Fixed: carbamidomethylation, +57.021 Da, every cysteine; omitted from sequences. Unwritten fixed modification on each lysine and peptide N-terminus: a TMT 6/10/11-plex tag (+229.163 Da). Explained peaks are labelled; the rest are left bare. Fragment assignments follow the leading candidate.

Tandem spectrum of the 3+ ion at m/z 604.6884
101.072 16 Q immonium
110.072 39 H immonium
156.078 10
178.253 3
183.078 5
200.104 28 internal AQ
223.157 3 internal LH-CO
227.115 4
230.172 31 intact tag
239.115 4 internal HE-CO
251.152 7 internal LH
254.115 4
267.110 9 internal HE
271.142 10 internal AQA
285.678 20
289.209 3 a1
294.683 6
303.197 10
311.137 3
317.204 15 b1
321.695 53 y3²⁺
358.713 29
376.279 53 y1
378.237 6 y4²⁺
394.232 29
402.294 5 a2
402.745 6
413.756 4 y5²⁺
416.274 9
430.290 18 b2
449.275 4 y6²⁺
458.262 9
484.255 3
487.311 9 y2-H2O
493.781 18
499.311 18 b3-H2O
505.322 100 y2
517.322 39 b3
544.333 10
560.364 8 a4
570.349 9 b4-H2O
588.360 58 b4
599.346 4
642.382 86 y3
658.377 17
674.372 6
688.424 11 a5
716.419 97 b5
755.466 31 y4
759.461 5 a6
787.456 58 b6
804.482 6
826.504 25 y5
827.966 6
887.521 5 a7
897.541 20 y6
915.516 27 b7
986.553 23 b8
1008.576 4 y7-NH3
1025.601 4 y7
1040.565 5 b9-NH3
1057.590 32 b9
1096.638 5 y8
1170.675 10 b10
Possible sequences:
* SISAQAQAALHEK - confident
Mods: only the fixed ones; Calculated mass: 1811.0307 Da; Error: +7.0 ppm; Bond coverage: 12 of 12; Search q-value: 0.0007; Taxon: Desulfitobacterium hafniense; Order not shown by the fragments: none

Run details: The sample comes from Desulfitobacterium hafniense DCB-2. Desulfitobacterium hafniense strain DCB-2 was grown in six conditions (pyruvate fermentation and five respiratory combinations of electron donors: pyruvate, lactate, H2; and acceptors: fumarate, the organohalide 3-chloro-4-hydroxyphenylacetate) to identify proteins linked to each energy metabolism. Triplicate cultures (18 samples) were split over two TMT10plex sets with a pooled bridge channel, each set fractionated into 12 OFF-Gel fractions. Experimental condition: strain: DCB-2; material: cells; extract: OFF-Gel peptide fraction; fraction: 10. Digestion: trypsin. The mass spectrometer used was Orbitrap Fusion Lumos, with HCD as the fragmentation method.